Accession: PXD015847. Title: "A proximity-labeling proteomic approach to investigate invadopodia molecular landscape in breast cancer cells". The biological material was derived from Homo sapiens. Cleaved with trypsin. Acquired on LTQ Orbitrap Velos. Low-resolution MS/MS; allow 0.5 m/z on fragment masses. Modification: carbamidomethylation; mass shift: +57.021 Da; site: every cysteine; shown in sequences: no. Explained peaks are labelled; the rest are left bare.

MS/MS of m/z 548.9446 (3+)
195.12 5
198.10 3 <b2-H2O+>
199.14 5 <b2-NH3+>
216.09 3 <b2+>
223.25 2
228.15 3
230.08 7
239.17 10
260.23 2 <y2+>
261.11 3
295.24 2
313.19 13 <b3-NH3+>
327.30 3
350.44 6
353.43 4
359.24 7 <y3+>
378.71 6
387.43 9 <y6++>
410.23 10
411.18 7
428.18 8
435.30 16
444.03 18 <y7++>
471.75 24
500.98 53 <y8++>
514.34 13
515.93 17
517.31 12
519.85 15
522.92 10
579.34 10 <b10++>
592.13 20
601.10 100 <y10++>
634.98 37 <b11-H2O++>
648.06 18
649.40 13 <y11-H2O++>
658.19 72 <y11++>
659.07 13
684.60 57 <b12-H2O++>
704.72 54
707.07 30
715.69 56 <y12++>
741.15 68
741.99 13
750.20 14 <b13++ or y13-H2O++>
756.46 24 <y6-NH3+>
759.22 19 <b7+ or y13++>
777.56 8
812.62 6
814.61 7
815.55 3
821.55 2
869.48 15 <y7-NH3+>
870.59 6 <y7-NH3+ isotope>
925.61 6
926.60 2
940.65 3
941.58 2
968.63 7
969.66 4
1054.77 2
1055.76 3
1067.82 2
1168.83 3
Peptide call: QSNN[Deamidated]EANLREEVLK [60%]; or QSN[Deamidated]NEANLREEVLK [25%]; or QSNNEAN[Deamidated]LREEVLK [10%]
The site of the modification is ambiguous.
Source protein: Programmed cell death 6-interacting protein (PDCD6IP, Q8WUM4); Residues: 641-654; Species: Homo sapiens; Neutral mass: 1643.812 Da